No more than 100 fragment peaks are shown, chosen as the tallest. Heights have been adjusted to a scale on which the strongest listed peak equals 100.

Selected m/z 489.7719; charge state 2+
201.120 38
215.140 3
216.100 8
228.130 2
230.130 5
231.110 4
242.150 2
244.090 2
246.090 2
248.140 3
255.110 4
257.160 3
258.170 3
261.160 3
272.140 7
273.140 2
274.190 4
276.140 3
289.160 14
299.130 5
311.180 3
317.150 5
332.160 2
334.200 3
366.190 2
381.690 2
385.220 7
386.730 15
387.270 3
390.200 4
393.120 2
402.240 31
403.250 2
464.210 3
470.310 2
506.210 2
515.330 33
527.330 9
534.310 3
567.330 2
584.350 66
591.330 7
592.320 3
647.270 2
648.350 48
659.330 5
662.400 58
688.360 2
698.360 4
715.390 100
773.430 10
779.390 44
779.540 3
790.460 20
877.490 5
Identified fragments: 662.400 is y5, 515.330 is y4, 402.240 is y3, 790.460 is y6, 289.160 is y2, 773.430 is y6-NH3, 385.220 is y3-NH3, 272.140 is y2-NH3, 299.130 is b3-H2O, 317.150 is b3, 877.490 is y7, 464.210 is b4, 258.170 is y4^2
Suggested sequence: TSQFILNR 99%
Error: -0.2 ppm
Share of listed intensity explained: 32%
Bonds covered: 6 of 7
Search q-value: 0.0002
Precursor neutral mass: 977.529 Da

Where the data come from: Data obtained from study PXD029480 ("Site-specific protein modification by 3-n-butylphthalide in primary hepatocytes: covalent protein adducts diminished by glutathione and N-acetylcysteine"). Organism: Rattus norvegicus. Proteins were digested with trypsin. Acquisition was done on Q Exactive HF-X.